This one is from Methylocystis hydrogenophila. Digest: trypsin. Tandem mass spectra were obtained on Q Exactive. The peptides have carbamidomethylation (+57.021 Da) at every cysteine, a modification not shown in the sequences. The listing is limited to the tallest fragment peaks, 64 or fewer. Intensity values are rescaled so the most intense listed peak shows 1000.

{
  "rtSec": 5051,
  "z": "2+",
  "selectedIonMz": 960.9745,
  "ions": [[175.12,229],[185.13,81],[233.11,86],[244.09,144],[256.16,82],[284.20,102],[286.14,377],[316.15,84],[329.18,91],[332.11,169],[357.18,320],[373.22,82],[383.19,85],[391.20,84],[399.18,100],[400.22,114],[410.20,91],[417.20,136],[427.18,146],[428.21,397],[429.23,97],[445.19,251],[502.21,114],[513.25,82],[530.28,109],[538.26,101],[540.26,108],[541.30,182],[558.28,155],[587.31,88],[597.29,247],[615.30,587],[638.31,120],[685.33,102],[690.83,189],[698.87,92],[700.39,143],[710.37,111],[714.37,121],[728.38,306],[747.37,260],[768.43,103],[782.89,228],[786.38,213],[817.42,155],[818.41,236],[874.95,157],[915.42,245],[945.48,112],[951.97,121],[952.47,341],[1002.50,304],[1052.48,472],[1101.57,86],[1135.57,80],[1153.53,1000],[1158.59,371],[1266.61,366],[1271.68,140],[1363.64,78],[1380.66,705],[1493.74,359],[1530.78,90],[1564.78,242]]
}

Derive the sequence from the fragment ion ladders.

Neutral mass 1919.934 Da (precursor m/z 960.9745, 2+).

y ladder (C-terminus first), start = water + proton (19.018):
y1 175.12: +156.10 = R
y 538.26: +363.14 = a gap, not read here
y 685.33: +147.07 = F
y 786.38: +101.05 = T
y 915.42: +129.04 = E
y 1052.48: +137.06 = H
y 1153.53: +101.05 = T
y 1266.61: +113.08 = L/I
y 1380.66: +114.05 = N
y 1493.74: +113.08 = L/I
y 1564.78: +71.04 = A
Between the last y ion and the whole peptide (MH+): 356.16 = a gap, not read here

b ladder as read from the N-terminus, with a proton (1.007) as the base:
b 286.14: +285.13 = possibly E + R, or V + W
b 357.18: +71.04 = A
b 428.21: +71.03 = A
b 541.30: +113.09 = L/I
b 768.43: +227.13 = possibly A + R, or L/I + N, or Q + V
b 1135.57: +367.14 = a gap, not read here

From these steps alone: <gap 285.13>AALNLTHETF<gap 363.14>R. L stands for leucine or isoleucine, which have the same mass.

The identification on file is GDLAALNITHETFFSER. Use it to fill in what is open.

The gap of 285.13 is GDL, calculated 285.132.
The gap of 363.14 is FSE, calculated 363.143.
The whole peptide comes to 1919.938 Da, against 1919.934 measured.

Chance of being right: 99%
Identified fragments:
1153.53 → y9
1380.66 → y11
1052.48 → y8
428.21 → b5
286.14 → b3
1266.61 → y10
1493.74 → y12
952.47 → precursor-NH3^2+
357.18 → b4
747.37 → y12^2+
915.42 → y7
1564.78 → y13
818.41 → y14^2+
175.12 → y1
782.89 → y13^2+
786.38 → y6
690.83 → y11^2+
541.30 → b6
874.95 → y15^2+
951.97 → precursor-H2O^2+
638.31 → b7-NH3
400.22 → a5
768.43 → b8
685.33 → y5
538.26 → y4
410.20 → b5-H2O
329.18 → a4
256.16 → internal-LAA
185.13 → internal-LA
1135.57 → b11
1363.64 → y11-NH3
Probable second peptide in the scan: DQFTSALGVGGAPFAEPTR/2 at m/z 960.98, with b2 244.09, y3 373.22, y7 817.42, y9 945.48, y10 1002.50, y11 1101.57, y12 1158.59, y13 1271.68